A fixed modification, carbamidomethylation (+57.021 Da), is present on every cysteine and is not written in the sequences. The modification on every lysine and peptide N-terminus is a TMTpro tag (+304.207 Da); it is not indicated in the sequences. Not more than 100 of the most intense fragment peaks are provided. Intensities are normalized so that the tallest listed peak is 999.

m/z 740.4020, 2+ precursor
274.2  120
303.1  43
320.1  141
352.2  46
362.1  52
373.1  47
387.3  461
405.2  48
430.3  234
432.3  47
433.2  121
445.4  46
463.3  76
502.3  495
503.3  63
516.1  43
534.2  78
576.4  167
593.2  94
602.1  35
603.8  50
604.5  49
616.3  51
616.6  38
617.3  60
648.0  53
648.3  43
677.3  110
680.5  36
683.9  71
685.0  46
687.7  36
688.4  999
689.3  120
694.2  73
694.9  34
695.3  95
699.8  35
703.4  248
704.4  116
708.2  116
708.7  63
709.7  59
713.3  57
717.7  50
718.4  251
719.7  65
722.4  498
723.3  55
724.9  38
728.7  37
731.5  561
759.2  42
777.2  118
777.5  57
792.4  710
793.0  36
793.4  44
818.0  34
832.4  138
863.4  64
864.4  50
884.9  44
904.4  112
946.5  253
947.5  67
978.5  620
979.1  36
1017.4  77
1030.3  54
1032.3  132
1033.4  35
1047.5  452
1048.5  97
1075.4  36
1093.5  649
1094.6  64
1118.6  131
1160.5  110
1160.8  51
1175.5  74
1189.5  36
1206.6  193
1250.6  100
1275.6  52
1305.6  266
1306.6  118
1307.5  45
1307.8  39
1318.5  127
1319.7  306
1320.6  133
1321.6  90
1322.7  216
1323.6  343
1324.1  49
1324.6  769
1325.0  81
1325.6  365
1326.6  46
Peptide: GTLTDADDLVR
Match confidence: 0.99
Other contenders: none
Modified residues: only the fixed ones | Error: -0.5 ppm | Source protein: Alpha-glucosidase (KY5_2226, A0A291Q728) | Location: 91-101 | Measured neutral mass: 1478.789 Da | Order not fixed by the main ion series: none
What each peak is: y2 at 274.2 | y3 at 387.3 | y4 at 502.3 | y5 at 617.3 | y6 at 688.4 | y8 at 904.4 | y9 at 1017.4 | y10 at 1118.6 | b2 at 463.3 | b3 at 576.4 | b4 at 677.3 | b5 at 792.4 | b6 at 863.4 | b7 at 978.5 | b8 at 1093.5 | b9 at 1206.6 | b10 at 1305.6 | b2-H2O at 445.4 | b8-H2O at 1075.4 | parent-H2O++ at 731.5 | y4 iso1 at 503.3 | y6 iso1 at 689.3 | b8 iso1 at 1094.6 | b10 iso1 at 1306.6

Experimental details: The sample was obtained from Streptomyces formicae. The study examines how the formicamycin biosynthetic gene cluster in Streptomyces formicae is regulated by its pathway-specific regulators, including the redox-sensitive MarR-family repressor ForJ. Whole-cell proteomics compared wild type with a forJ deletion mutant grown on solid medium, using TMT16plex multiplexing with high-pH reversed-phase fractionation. Sample conditions: material: whole-cell biomass; medium: SFM agar; time: 5 days growth. Digestion protease: trypsin. Instrument used: Orbitrap Eclipse. Fragmentation used: CID. Expect fragment mass errors of up to 0.5 m/z.